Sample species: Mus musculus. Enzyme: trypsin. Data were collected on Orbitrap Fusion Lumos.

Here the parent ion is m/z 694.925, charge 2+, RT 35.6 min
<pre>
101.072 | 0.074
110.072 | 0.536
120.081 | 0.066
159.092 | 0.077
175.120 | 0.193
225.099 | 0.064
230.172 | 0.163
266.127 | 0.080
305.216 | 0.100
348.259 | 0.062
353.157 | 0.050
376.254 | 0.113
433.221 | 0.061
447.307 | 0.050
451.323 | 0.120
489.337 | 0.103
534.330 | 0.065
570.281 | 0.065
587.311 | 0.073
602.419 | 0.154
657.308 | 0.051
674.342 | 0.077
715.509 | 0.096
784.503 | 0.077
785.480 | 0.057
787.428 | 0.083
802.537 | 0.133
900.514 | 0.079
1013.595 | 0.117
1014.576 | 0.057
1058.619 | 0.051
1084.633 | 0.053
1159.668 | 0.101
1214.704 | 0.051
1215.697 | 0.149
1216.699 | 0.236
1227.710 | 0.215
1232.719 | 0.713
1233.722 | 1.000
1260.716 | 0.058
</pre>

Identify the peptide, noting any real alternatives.
- [TMTpro]-ALLLSHQFR	very strong

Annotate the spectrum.
Imm-H = 110.072 | y1 = 175.120 | b3 = 602.419 | b5 = 802.537 | y8 = 1013.595 | b1 = 376.254 | b2 = 489.337 | cleaved tag = 305.216 | b4 = 715.509 | y6 = 787.428 | y7 = 900.514 | y5 = 674.342 | Imm-Q = 101.072 | y4 = 587.311 | Imm-F = 120.081 | b7++ = 534.330 | y4-NH3 = 570.281 | a1 = 348.259 | y3-NH3 = 433.221 | y5-NH3 = 657.308 | b8 = 1214.704 | int SHQ = 353.157

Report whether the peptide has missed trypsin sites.
Missed cleavages: none.

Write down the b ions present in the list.
b1, b2, b3, b4, b5, b7 and b8.

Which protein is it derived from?
Transmembrane protein 201 (Tmem201, A2A8U2), residues 184 to 192.

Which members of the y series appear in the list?
y1, y4, y5, y6, y7 and y8.